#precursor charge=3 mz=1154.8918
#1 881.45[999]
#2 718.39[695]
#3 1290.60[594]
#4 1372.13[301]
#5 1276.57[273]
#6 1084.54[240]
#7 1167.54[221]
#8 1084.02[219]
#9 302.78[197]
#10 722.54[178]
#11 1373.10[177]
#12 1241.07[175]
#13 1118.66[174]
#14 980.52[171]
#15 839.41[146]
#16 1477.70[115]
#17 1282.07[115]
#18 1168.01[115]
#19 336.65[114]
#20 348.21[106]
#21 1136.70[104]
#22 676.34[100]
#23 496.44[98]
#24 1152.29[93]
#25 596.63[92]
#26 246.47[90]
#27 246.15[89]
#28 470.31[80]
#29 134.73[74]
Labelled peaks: y2+ +AR (246.15), y6+ (718.39), y7+ +Y (881.45), y8+ +V (980.52), y10+ +C(+45.99)F (1276.57), b5+ (676.34), b6+ +Y (839.41)
Possible sequences:
- TQFWLYFAGNLASGGAAGATSLC(+45.99)FVYPLDFAR as its M+2 isotope [about even, 60%]
Observed mass: 3461.654 Da (M+2 peak)

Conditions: Material from Homo sapiens was analysed. The sample: strain: HEK293T; material: peroxisome immunoprecipitate; extract: anti-HA immunoprecipitation (PEROXO-IP); pool: Control-PEROXO and HA-PEROXO cells combined, high pH fractionated. The protein sample was treated with trypsin for digestion. The instrument was Q Exactive HF-X, and the fragmentation method was HCD.